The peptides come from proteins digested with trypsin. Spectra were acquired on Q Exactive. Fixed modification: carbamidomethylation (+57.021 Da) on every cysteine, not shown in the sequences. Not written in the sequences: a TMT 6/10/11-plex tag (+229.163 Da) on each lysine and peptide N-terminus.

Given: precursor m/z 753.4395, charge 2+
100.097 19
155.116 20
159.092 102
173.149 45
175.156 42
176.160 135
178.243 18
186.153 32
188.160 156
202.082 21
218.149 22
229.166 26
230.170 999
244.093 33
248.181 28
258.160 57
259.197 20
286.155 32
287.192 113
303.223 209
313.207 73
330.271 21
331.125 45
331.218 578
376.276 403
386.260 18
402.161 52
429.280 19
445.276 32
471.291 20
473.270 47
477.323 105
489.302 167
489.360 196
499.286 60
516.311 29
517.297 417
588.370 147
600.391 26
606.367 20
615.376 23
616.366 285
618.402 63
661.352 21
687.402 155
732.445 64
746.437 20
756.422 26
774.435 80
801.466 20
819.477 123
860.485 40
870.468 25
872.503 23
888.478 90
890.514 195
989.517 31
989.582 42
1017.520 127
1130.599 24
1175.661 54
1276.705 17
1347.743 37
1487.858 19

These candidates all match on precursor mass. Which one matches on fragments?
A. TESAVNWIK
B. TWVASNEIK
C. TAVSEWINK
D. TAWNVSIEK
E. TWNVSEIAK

Chosen: B (TWVASNEIK). Matched fragment ions of the b and y series: 6 for A, 16 for B, 4 for C, 6 for D and 6 for E.

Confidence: 99%
What each peak is: imm W 159.092, internal SN 202.082, intact tag 230.170, internal NE 244.093, internal WV-CO 258.160, internal WV 286.155, a1 303.223, internal SNE 331.125, b1 331.218, y1 376.276, internal ASNE 402.161, a2 489.302, y2 489.360, b2-H2O 499.286, b2 517.297, a3 588.370, y3-H2O 600.391, b3 616.366, y3 618.402, b4 687.402, y4 732.445, a5 746.437, b5-H2O 756.422, b5 774.435, y5-H2O 801.466, y5 819.477, a6 860.485, b6-H2O 870.468, y6-H2O 872.503, b6 888.478, y6 890.514, y7 989.582, b7 1017.520, b8 1130.599, y8 1175.661